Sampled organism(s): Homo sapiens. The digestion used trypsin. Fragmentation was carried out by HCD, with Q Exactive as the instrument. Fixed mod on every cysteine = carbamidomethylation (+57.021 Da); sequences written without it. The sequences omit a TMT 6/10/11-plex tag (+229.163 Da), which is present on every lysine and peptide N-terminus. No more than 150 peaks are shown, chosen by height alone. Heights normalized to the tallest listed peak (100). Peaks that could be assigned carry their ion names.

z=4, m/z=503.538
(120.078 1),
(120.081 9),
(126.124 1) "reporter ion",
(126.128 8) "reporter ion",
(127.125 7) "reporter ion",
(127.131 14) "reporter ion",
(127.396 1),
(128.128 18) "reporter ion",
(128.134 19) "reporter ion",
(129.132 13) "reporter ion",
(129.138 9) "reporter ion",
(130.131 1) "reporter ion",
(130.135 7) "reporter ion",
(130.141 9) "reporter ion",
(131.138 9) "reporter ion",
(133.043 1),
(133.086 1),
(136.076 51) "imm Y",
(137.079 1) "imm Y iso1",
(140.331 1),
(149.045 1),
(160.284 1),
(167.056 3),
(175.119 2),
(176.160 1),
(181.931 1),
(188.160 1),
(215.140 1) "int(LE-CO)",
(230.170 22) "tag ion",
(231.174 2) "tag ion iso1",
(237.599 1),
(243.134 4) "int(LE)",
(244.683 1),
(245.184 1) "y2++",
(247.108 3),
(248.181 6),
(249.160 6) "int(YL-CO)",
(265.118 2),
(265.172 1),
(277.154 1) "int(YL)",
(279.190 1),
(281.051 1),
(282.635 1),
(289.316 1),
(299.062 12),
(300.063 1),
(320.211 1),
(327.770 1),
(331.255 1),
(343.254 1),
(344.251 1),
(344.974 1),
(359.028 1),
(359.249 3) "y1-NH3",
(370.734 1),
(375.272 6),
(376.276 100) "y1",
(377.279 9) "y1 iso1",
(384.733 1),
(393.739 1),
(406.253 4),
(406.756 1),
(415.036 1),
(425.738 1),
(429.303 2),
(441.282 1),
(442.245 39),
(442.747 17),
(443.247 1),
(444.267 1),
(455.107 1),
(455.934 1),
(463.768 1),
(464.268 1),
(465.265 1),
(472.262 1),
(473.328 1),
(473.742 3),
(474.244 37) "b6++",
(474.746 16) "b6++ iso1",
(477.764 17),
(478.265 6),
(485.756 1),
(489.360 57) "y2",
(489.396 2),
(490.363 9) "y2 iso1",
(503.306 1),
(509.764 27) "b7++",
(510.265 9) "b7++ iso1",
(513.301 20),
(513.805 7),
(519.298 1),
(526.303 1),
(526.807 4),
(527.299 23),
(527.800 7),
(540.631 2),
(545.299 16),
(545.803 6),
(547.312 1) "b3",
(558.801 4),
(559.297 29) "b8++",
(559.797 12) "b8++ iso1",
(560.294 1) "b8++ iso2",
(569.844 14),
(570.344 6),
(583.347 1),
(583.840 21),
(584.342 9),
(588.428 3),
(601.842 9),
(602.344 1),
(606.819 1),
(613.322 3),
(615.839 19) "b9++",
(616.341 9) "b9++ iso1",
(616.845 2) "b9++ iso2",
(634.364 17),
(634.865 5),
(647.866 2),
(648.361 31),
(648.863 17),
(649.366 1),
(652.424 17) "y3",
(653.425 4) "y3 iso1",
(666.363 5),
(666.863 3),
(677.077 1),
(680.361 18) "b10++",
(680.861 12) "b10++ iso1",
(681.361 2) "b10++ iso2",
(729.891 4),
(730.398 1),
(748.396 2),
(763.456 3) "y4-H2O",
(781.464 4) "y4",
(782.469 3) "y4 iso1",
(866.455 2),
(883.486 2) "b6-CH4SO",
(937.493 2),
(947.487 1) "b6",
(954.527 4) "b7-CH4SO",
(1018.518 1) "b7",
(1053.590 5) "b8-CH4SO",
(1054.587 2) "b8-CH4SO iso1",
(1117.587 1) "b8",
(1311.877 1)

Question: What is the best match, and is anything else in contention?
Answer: {"GM(+15.99)LREDAVLEYLK": "99%"}

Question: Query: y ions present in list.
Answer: y1, y2, y3 and y4.

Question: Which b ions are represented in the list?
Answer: b3, b6, b7, b8, b9 and b10.

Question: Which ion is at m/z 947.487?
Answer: The ion b6 accounts for m/z 947.487: the first 6 residues (GMLRED), charge 1+.